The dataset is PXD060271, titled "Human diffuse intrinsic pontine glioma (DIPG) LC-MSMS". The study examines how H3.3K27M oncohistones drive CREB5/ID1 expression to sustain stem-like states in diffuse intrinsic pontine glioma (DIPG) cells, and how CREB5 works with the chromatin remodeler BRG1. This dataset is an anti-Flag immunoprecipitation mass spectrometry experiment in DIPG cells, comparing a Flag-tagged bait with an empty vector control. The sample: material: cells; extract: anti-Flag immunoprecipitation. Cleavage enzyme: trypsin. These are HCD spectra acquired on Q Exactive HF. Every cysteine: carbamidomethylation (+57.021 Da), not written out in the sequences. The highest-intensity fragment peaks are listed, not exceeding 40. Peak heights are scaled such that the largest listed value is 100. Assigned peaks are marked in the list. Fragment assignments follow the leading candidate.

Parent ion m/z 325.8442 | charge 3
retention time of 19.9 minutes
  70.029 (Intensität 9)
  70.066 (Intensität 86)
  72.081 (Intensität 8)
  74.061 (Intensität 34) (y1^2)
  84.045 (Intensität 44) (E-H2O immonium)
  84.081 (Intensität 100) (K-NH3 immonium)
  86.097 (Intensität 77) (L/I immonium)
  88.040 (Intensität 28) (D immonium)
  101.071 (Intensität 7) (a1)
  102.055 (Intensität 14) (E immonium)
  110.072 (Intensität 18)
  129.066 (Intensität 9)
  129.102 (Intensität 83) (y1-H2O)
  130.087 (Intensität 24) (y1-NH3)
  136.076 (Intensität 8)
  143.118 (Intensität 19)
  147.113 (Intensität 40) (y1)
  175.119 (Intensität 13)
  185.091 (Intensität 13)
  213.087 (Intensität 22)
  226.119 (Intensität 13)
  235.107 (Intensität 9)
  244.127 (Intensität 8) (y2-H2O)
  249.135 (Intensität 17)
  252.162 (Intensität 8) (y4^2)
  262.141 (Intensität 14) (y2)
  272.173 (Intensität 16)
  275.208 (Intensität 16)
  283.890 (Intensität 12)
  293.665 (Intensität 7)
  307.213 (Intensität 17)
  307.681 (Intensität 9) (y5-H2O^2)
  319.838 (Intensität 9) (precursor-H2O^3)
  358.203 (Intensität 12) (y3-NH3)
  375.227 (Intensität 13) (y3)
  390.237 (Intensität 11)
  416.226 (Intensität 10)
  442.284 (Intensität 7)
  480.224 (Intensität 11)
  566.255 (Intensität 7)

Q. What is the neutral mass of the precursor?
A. First m/z − 1.00728, then × 3: 974.511 Da.

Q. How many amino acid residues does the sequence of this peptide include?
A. Residues: 8.

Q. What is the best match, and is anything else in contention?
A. {"QNTEKLDK": 0.95}